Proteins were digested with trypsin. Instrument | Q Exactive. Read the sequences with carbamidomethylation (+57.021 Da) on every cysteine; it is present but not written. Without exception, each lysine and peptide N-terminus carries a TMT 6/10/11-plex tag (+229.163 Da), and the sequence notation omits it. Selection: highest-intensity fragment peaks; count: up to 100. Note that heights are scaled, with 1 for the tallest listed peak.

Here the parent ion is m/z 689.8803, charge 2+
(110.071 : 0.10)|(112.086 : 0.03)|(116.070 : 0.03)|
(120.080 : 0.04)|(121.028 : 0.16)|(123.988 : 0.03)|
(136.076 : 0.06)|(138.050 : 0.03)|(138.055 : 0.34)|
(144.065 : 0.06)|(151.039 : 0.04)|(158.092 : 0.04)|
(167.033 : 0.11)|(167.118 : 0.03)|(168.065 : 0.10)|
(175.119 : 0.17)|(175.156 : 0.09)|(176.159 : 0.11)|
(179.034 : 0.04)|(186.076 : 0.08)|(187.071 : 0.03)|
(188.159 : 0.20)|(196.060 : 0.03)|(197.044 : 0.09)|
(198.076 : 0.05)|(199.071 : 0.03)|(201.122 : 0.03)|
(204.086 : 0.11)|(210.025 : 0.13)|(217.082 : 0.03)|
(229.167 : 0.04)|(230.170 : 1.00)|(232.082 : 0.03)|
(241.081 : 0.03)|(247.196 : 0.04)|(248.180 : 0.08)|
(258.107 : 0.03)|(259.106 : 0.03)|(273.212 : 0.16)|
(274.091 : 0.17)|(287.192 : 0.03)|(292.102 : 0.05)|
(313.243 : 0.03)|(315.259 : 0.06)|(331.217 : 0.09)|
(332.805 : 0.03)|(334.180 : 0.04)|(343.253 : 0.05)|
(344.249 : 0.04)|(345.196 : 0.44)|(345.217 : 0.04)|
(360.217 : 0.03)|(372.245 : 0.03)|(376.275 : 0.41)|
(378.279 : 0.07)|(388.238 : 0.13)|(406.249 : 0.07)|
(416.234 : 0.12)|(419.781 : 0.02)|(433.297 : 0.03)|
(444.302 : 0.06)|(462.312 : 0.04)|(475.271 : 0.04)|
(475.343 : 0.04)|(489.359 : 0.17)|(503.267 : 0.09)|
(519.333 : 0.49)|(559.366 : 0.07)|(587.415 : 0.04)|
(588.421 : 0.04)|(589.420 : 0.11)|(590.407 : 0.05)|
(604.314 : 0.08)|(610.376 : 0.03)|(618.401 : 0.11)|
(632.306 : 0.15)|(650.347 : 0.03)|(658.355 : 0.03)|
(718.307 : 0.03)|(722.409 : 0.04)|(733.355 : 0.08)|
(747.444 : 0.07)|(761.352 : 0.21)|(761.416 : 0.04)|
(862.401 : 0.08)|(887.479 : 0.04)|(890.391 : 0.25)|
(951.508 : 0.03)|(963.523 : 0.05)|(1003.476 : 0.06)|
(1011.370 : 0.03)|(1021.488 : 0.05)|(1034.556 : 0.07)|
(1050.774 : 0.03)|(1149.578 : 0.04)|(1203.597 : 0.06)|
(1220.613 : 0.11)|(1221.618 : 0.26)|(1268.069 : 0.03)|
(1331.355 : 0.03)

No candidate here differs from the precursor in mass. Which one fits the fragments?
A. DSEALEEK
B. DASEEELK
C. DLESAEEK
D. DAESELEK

Which one? B, DASEEELK. Matched b and y ion counts: 6 for A, 13 for B, 4 for C and 10 for D.

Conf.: very high
What each peak is:
230.170,whole tag
345.196,b1
376.275,y1
388.238,a2
416.234,b2
475.271,a3
489.359,y2
503.267,b3
604.314,a4
618.401,y3
632.306,b4
733.355,a5
747.444,y4
761.352,b5
862.401,a6
890.391,b6
963.523,y6
1003.476,b7
1034.556,y7